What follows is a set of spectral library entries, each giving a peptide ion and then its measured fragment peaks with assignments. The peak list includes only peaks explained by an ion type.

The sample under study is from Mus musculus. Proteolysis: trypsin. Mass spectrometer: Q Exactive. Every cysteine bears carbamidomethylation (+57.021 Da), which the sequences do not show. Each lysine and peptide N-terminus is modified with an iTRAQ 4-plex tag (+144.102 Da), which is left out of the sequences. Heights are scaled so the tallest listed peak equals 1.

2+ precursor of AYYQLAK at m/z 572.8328
136.076 -> 0.12 <imm(Y)> | 145.108 -> 1.00 <cleaved tag> | 188.150 -> 0.24 <a1> | 216.146 -> 0.36 <b1> | 291.215 -> 0.76 <y1> | 351.215 -> 0.07 <a2> |
362.252 -> 0.54 <y2> | 379.210 -> 0.23 <b2> | 455.192 -> 0.05 <int(YYQ)> | 475.336 -> 0.37 <y3> | 514.279 -> 0.17 <a3> | 542.274 -> 0.20 <b3> |
585.385 -> 0.07 <y4-H2O> | 586.369 -> 0.21 <y4-NH3> | 603.395 -> 0.16 <y4> | 642.337 -> 0.06 <a4> | 670.333 -> 0.28 <b4> | 766.459 -> 0.23 <y5> |
783.420 -> 0.08 <b5> | 929.521 -> 0.17 <y6>
Probability correct: 0.99

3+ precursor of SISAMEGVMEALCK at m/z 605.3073
102.055 -> 0.08 <imm(E)> | 104.053 -> 0.14 <imm(M)> | 145.108 -> 0.20 <cleaved tag> | 233.095 -> 0.07 <int(ME-CO)> | 261.090 -> 0.17 <int(ME)> | 291.215 -> 1.00 <y1> |
332.127 -> 0.08 <int(AME)> | 345.225 -> 0.11 <b2> | 414.247 -> 0.07 <b3-H2O> | 432.257 -> 0.10 <b3> | 451.246 -> 0.67 <y2> | 485.285 -> 0.19 <b4-H2O> |
503.295 -> 0.38 <b4> | 564.330 -> 0.29 <y3> | 634.334 -> 0.20 <b5> | 635.369 -> 0.30 <y4> | 746.397 -> 0.05 <y5-H2O> | 763.376 -> 0.15 <b6> |
764.411 -> 0.22 <y5> | 820.400 -> 0.69 <b7> | 891.475 -> 0.07 <a8> | 895.451 -> 0.18 <y6> | 919.469 -> 0.24 <b8>
Probability correct: 0.99

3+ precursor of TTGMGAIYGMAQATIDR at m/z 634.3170
101.071 -> 0.07 <imm(Q)> | 104.053 -> 0.13 <imm(M)> | 136.076 -> 0.71 <imm(Y)> | 145.109 -> 0.20 <cleaved tag> | 158.092 -> 0.07 <y1-NH3> | 175.119 -> 0.48 <y1> |
200.103 -> 0.08 <int(AQ)> | 221.092 -> 0.06 <int(YG)> | 229.119 -> 0.05 <int(ID)> | 246.156 -> 0.12 <b1> | 273.119 -> 0.07 <y2-NH3> | 290.146 -> 0.05 <y2> |
403.229 -> 0.07 <y3> | 404.227 -> 0.09 <b3> | 504.278 -> 0.17 <y4> | 507.271 -> 0.08 <a4> | 535.266 -> 0.13 <b4> | 575.315 -> 0.28 <y5> |
592.289 -> 0.51 <b5> | 663.326 -> 1.00 <b6> | 686.344 -> 0.08 <y6-NH3> | 703.373 -> 0.24 <y6> | 748.414 -> 0.09 <a7> | 774.410 -> 0.36 <y7> |
776.409 -> 0.49 <b7> | 905.454 -> 0.10 <y8> | 939.467 -> 0.06 <b8> | 962.473 -> 0.36 <y9> | 996.494 -> 0.17 <b9> | 1125.534 -> 0.19 <y10>
Probability correct: 0.99